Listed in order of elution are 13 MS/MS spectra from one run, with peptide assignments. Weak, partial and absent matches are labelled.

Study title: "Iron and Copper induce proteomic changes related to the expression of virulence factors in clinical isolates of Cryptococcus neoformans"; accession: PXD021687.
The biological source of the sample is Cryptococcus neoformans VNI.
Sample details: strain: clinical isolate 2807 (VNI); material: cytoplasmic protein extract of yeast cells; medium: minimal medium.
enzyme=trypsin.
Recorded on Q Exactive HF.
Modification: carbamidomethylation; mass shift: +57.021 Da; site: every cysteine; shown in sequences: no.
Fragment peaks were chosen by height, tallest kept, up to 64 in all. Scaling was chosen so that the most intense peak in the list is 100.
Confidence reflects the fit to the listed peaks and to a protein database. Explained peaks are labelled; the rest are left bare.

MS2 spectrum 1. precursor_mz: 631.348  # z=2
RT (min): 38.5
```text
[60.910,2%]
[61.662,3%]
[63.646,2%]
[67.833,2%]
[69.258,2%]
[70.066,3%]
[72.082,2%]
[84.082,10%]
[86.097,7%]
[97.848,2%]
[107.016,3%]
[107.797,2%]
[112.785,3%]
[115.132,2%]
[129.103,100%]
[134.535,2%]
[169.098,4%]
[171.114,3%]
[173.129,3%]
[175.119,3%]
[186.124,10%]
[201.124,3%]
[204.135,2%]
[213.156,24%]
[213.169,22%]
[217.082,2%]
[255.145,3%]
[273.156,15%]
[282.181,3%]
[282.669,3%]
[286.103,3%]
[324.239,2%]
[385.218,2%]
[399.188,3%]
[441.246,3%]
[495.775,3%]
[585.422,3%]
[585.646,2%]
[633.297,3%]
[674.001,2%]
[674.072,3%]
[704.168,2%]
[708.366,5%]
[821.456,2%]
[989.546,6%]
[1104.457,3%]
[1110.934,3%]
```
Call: unassigned

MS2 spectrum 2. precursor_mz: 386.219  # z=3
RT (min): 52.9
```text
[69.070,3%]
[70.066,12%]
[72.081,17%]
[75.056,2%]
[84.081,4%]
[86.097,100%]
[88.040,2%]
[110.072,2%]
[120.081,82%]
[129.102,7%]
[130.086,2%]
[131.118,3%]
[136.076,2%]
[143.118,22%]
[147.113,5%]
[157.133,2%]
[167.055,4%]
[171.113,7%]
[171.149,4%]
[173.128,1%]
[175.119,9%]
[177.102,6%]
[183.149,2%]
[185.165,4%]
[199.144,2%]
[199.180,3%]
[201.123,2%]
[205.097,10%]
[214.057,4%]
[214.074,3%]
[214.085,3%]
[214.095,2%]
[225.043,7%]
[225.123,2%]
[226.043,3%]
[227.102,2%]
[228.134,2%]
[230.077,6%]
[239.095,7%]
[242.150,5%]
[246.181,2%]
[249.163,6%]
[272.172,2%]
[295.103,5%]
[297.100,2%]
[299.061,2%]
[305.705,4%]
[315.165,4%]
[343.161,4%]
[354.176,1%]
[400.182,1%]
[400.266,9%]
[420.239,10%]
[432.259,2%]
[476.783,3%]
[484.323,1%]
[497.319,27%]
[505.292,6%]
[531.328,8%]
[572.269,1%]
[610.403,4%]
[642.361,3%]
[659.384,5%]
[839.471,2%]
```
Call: no confident match

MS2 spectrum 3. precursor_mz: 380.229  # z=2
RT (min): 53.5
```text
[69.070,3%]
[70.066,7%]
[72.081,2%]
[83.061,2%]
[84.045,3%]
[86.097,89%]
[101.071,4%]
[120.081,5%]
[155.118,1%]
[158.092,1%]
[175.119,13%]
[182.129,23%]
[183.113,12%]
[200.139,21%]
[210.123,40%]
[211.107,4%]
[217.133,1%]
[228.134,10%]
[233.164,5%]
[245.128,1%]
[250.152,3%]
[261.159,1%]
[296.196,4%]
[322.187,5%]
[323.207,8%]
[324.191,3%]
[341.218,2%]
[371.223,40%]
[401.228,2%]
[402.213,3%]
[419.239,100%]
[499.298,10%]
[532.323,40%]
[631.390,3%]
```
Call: none found

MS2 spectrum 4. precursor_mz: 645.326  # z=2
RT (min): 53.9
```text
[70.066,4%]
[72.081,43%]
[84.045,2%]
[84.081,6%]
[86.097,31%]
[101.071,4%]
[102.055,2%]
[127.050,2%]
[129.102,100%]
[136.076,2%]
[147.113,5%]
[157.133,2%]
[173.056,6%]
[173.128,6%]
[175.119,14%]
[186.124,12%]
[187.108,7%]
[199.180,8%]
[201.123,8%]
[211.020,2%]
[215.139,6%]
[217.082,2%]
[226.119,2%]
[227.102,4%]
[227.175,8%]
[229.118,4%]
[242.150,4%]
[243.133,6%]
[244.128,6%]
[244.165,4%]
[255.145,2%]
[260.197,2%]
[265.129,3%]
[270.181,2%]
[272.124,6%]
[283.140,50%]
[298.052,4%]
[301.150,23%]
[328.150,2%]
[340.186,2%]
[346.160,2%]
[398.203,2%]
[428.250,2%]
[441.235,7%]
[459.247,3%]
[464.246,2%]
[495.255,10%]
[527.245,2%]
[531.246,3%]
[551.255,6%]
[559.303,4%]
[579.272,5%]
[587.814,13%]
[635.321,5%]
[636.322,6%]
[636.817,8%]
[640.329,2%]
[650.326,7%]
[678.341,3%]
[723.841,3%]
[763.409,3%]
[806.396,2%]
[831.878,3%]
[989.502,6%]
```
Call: no reliable match

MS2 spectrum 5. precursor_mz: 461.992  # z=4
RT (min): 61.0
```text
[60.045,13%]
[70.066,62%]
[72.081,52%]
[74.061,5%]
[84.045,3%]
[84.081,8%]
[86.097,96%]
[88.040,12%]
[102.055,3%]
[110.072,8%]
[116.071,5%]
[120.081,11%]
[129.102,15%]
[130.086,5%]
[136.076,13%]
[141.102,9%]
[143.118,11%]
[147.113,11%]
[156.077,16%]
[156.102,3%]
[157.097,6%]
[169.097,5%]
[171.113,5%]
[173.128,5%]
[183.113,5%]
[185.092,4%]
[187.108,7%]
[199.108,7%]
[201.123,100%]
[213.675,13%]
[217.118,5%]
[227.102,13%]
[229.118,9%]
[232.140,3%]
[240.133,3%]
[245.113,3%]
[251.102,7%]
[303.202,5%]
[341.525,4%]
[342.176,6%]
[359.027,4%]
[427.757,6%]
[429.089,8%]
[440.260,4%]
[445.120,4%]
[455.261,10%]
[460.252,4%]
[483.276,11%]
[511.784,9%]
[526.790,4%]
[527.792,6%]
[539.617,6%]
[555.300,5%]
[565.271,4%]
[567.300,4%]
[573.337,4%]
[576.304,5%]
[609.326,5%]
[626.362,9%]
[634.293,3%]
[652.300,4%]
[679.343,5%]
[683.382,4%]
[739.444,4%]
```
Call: not identified

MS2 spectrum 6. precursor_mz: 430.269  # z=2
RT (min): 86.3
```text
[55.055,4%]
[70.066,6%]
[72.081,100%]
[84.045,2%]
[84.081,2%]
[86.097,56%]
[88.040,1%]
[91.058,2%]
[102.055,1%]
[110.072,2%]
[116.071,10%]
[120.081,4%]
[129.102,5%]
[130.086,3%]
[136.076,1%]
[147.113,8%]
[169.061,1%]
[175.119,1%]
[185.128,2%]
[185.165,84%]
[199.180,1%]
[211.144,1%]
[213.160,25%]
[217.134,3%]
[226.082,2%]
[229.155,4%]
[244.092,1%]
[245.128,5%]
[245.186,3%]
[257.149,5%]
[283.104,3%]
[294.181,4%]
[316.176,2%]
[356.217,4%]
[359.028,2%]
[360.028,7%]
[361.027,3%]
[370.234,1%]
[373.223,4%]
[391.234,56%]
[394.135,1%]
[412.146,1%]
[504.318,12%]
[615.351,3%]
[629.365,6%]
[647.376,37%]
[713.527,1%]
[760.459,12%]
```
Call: not identified

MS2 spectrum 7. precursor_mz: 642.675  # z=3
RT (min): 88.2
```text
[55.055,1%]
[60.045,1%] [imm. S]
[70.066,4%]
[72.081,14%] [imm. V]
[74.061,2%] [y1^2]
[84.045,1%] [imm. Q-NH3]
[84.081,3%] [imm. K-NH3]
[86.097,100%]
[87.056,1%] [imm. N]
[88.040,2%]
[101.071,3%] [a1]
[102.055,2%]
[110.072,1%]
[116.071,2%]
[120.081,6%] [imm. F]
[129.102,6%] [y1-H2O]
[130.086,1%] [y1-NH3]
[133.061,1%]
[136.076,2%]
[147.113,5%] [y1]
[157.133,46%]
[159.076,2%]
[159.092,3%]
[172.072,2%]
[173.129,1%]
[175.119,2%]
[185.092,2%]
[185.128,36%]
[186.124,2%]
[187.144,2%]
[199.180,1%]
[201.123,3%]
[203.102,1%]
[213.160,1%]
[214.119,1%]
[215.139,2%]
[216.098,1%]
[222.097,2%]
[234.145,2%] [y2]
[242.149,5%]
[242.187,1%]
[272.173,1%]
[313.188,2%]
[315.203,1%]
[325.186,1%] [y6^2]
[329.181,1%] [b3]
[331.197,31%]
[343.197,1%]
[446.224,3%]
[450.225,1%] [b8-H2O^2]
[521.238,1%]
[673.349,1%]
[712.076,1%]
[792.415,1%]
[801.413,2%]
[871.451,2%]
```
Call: QVTMVAMRNVFKVMGSK
ID confidence: outside chance, 25%
Close rivals: nothing close

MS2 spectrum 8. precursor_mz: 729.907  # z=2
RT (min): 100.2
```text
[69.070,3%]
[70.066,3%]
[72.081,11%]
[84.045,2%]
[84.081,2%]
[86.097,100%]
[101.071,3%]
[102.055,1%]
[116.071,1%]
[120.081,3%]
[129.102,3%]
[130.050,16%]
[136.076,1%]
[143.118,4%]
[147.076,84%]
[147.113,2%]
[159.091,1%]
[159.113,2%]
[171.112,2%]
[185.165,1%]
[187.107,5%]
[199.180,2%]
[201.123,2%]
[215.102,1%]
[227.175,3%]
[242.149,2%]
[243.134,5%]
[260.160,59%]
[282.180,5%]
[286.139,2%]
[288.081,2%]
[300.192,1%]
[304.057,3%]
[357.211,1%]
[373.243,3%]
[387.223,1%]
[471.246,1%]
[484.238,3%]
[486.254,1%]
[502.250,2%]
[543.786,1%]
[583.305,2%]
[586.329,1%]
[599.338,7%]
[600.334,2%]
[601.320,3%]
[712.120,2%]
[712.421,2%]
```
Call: none found

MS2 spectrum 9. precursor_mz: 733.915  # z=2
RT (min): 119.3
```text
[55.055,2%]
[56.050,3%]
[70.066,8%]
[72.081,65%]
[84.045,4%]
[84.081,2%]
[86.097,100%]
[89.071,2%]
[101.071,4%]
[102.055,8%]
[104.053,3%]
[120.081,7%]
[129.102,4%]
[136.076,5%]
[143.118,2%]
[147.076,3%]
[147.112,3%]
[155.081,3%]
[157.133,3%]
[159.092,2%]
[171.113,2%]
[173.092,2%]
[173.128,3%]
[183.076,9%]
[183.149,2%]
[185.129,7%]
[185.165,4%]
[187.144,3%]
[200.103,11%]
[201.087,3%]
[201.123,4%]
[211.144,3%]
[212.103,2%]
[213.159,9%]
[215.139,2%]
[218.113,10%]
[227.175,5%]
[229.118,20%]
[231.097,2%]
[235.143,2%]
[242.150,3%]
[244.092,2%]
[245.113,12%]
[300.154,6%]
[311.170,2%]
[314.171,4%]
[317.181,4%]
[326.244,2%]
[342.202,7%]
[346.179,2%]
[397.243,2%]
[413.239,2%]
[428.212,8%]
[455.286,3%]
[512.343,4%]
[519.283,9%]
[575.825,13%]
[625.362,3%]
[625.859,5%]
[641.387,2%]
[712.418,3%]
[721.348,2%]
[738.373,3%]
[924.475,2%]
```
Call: no reliable match

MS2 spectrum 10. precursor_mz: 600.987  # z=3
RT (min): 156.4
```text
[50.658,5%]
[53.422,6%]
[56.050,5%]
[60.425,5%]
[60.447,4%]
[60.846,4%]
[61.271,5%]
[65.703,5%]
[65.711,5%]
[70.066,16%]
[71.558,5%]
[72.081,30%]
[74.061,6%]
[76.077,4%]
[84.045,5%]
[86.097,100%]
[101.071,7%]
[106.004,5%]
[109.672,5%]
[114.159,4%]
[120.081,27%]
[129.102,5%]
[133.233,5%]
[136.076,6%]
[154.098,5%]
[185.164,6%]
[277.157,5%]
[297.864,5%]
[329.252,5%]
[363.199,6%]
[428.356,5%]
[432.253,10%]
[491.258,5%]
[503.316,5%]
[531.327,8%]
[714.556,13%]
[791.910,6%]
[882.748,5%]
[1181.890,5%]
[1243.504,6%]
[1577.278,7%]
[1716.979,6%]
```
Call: unassigned

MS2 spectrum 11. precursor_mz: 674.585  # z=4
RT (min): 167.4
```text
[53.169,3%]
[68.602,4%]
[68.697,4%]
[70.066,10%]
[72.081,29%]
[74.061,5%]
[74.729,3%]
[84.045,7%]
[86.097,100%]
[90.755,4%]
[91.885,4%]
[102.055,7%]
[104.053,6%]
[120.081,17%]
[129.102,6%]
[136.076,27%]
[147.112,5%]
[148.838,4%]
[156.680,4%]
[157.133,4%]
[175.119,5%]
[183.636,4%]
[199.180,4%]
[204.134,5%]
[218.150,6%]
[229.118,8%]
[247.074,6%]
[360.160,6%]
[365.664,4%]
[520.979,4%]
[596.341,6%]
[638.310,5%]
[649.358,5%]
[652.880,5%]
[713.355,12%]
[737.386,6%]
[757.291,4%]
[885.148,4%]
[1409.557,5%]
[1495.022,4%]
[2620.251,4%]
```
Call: not identified

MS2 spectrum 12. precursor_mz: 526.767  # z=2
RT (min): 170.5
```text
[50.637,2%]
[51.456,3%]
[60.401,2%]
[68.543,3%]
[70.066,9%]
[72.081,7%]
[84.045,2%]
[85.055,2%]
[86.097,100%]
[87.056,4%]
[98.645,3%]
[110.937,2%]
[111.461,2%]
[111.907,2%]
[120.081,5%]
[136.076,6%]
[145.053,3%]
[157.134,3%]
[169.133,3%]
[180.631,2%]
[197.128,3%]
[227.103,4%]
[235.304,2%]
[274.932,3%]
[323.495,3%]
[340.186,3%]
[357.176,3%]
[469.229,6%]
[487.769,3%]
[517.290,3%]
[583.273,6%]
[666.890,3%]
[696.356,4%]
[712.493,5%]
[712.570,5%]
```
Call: unknown

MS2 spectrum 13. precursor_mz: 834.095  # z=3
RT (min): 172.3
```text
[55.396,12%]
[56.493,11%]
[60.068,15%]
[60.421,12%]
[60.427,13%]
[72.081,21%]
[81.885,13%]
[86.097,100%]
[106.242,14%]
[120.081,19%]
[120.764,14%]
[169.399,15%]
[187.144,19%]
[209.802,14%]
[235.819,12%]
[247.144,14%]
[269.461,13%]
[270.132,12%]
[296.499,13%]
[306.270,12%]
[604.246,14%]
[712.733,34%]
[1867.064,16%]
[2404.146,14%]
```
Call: unidentified